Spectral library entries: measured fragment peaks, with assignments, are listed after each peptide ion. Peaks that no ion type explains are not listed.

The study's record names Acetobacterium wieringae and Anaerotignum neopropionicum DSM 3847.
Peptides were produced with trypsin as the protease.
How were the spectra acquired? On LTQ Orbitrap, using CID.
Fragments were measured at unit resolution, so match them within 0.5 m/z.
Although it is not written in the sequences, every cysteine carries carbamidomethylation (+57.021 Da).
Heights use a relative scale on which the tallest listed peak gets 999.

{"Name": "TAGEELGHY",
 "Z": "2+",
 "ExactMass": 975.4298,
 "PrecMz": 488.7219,
 "mass_to_charge": [144.96, 173.02, 182.10, 319.31, 341.17, 359.32, 376.19, 438.31, 479.74, 583.29, 600.24, 601.28, 618.25, 747.35, 786.32, 795.43, 804.39, 875.35],
 "y": [52, 132, 16, 33, 26, 35, 116, 21, 221, 45, 40, 46, 162, 50, 22, 31, 999, 29],
 "assignment": ["a2", "b2", "y1", "y2", "b4-H2O", "b4", "y3", "y8++", "precursor-H2O++", "b6-H2O", "y5-H2O", "b6", "y5", "y6", "y7-H2O", "b8", "y7", "y8"]}
P(correct): 99%

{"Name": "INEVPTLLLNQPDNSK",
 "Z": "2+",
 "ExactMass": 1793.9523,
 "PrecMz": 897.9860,
 "mass_to_charge": [456.19, 560.37, 637.51, 670.40, 688.24, 750.56, 767.36, 802.48, 880.81, 889.22, 1028.81, 1235.99, 1339.73, 1561.81],
 "y": [34, 121, 45, 83, 183, 41, 40, 225, 140, 210, 182, 98, 999, 30],
 "assignment": ["b4", "y5", "b6-NH3", "y6-H2O or y12++", "y6", "b7-NH3", "b7", "y7", "b8", "precursor-H2O++", "y9", "b11", "y12", "b14"]}
P(correct): 99%